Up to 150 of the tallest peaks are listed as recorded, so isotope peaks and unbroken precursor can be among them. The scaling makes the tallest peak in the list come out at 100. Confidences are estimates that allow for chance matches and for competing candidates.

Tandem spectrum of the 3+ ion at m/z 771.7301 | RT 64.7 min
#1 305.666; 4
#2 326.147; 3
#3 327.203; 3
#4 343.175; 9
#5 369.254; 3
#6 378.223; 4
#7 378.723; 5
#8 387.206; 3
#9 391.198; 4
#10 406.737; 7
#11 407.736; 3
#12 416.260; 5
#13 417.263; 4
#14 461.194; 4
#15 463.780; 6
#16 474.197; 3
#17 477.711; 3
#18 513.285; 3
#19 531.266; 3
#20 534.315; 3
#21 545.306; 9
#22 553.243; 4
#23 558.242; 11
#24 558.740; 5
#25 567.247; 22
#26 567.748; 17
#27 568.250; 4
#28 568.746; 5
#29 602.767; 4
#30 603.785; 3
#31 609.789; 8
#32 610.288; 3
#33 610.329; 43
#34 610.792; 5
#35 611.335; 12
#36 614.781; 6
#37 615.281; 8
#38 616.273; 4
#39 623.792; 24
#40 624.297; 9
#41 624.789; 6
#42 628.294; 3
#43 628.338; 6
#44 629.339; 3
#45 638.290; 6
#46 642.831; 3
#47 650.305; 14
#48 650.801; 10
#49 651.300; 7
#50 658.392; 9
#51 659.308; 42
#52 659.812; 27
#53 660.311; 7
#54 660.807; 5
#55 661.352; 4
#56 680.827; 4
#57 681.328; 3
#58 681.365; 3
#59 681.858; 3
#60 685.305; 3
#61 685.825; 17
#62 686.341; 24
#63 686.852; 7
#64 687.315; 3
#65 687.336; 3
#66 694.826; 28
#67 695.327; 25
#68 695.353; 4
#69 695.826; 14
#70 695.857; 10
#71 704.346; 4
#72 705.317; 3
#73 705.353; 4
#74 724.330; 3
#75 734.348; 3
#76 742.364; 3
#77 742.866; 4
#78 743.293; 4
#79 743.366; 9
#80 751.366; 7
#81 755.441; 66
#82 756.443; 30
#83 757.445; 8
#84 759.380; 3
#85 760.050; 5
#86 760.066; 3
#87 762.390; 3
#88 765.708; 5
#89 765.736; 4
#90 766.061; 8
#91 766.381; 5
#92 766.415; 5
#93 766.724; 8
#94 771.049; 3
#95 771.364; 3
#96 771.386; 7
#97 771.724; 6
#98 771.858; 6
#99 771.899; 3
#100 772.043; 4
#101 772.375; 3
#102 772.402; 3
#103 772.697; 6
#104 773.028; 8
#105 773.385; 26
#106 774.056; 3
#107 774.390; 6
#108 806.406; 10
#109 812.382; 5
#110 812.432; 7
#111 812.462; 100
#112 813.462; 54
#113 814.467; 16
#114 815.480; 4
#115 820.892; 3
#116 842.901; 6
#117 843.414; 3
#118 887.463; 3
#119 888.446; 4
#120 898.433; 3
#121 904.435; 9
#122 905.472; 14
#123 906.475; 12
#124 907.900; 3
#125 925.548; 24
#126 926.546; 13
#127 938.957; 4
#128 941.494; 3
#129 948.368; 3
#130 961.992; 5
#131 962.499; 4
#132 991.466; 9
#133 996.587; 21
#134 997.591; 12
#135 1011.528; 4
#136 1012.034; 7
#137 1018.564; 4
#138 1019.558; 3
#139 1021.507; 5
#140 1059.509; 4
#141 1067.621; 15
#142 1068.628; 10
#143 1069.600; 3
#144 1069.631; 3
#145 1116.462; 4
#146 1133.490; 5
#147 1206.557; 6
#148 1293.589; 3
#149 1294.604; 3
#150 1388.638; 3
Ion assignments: 812.462 y7+ | 755.441 y6+ | 813.462 y7+ 13C | 659.308 b11++ | 756.443 y6+ 13C | 694.826 b12++ | 659.812 b11++ 13C | 695.327 b12++ 13C | 925.548 y8+ | 623.792 b10++ | 996.587 y9+ | 685.825 b12-H2O++ | 814.467 y7+ 13C2 | 1067.621 y10+ | 695.826 b12++ 13C2 | 926.546 y8+ 13C | 997.591 y9+ 13C | 1068.628 y10+ 13C | 545.306 y4+ | 658.392 y5+ | 624.297 b10++ 13C | 757.445 y6+ 13C2 | 615.281 b10-NH3++ | 766.061 p-NH3+++ | 751.366 b13++ | 1012.034 y18++ 13C | 660.311 b11++ 13C2 | 406.737 y7++ | 614.781 b10-H2O++ | 660.807 b11++ 13C3 | 416.260 y3+ | 961.992 y17++ | 765.736 p-H2O+++ | 378.223 y6++ | 1011.528 y18++ | 742.866 b13-H2O++ 13C | 391.198 b3+ | 962.499 y17++ 13C | 1069.631 y10+ 13C2 | 534.315 y10++ | 742.364 b13-H2O++ | 1388.638 b12+
Assignment: QYVYNHC(pam)PAVAALGPIEQLR, leaning
Measured neutral mass: 2312.168 Da

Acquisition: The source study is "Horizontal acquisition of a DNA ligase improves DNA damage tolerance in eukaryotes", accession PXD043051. The sample analysed here came from Adineta vaga. The sample: material: whole animal soluble protein extract. Protein digestion was performed with trypsin. The experiment used timsTOF Pro as its mass spectrometer.